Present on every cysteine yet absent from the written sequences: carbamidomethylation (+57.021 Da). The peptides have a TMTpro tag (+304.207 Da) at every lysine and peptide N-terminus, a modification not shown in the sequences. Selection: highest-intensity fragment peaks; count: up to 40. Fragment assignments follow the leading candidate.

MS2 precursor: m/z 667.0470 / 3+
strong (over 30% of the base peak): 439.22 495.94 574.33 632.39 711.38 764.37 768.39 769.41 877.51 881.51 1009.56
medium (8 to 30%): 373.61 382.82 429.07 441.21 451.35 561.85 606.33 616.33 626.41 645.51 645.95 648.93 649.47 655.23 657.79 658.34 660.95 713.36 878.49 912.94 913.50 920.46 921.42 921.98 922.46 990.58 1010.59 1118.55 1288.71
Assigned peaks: 574.33: y(6)+; 711.38: y(7)+; 768.39: y(8)+; 881.51: y(9)+; 441.21: y(9)++; 1009.56: y(10)+; 561.85: y(11)++; 606.33: b(3)+; 764.37: b(5)+; 382.82: b(5)++; 877.51: b(6)+; 439.22: b(6)++; 990.58: b(7)+; 495.94: b(7)++; 1118.55: b(8)+; 616.33: b(9)++; 1288.71: b(10)+; 713.36: b(11)++; 913.50: b(16)++; 769.41: y(8)+ isotope; 878.49: b(6)+ isotope; 1010.59: y(10)+ isotope
Peptide candidates:
- ATESALLQLGHGATAVR (high)
Mods: only the fixed ones
Precursor error: +0.4 ppm
Share of listed intensity explained: 69%
Bonds covered: 9 of 16
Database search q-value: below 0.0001
Source protein: Cytosine deaminase (KY5_4767c, A0A291QEC5)
Taxon: Streptomyces formicae
Order taken from the database: A1-E3, S4-A5, G12-V16

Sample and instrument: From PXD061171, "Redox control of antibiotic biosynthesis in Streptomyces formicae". Sampled organism(s): Streptomyces formicae. Sample details: material: whole-cell biomass; medium: SFM agar; time: 5 days growth. The sample was digested using trypsin. Note that the data were acquired on Orbitrap Eclipse with CID fragmentation. Fragments were measured at unit resolution, so match them within 0.5 m/z.